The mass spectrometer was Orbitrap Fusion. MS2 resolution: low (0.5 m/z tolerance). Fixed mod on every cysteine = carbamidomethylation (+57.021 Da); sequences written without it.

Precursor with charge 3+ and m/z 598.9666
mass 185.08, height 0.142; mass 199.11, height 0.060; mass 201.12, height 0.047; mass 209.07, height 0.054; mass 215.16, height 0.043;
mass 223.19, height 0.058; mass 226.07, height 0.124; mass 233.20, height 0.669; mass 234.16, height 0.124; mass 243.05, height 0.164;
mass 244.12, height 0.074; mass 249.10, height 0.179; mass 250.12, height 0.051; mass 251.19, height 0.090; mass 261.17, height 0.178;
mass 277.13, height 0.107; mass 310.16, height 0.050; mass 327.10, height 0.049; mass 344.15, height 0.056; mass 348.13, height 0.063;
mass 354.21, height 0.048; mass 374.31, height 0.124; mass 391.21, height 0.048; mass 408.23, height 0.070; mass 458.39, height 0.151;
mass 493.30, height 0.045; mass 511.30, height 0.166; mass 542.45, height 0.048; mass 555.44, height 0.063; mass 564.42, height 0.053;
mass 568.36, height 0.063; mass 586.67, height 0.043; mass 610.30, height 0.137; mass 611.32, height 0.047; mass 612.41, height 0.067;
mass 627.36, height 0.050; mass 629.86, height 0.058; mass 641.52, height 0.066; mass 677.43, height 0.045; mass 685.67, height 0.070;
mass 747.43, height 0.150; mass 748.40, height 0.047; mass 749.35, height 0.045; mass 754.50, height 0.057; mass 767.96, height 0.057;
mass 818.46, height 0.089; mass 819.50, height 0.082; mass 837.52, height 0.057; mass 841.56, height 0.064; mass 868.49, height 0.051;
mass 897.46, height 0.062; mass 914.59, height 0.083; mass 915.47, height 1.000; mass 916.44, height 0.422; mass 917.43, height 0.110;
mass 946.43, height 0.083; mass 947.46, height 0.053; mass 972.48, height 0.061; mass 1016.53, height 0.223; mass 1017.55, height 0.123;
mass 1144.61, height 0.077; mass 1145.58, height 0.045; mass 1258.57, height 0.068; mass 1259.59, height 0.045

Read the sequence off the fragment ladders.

Precursor at m/z 598.9666 and 3+, hence neutral mass 1793.878 Da.

y ladder, read from the C-terminal end, beginning with water plus a proton (19.018):
y ion 185.08: +166.06 = an open gap
y ion 348.13: +163.05 = Y
y ion 511.30: +163.17 = Y
y ion 610.30: +99.00 = V
y ion 747.43: +137.13 = H
y ion 818.46: +71.03 = A
y ion 915.47: +97.01 = P
y ion 1016.53: +101.06 = T
y ion 1144.61: +128.08 = K/Q
y ion 1258.57: +113.96 = N
Going from the last y ion to the whole peptide (MH+): 536.32 = an open gap

Reading the b ions from the N-terminus, with a proton (1.007) as the start:
b2 261.17: +260.16 = possibly E + M, or F + L/I, or L/I + M(+15.99), or P + Y
b3 408.23: +147.06 = F

Given the precursor mass, the b ion at 408.23 and the y ion at 1258.57 break bonds that are 129.09 apart: E

Combined: <gap 260.16>FEN(K/Q)TPAHVYY<gap 166.06>. These steps give only the mass of each gap.

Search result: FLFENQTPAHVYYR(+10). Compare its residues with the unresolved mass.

FL weighs 260.152, for the gap of 260.16.
R(+10) weighs 166.109, for the gap of 166.06.
Total: 1793.876 Da calculated, 1793.878 Da from the precursor.

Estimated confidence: secure, 99%
Fragment annotation:
mz,ion
185.08,y1
233.20,a2
261.17,b2
348.13,y2
374.31,y5++
408.23,b3
458.39,y7++
493.30,y3-H2O
511.30,y3
610.30,y4
611.32,y4 iso1
629.86,y10++
747.43,y5
748.40,y5 iso1
767.96,y12++
818.46,y6
915.47,y7
916.44,y7 iso1
1016.53,y8
1017.55,y8 iso1
1144.61,y9
1145.58,y9 iso1
1258.57,y10
1259.59,y10 iso1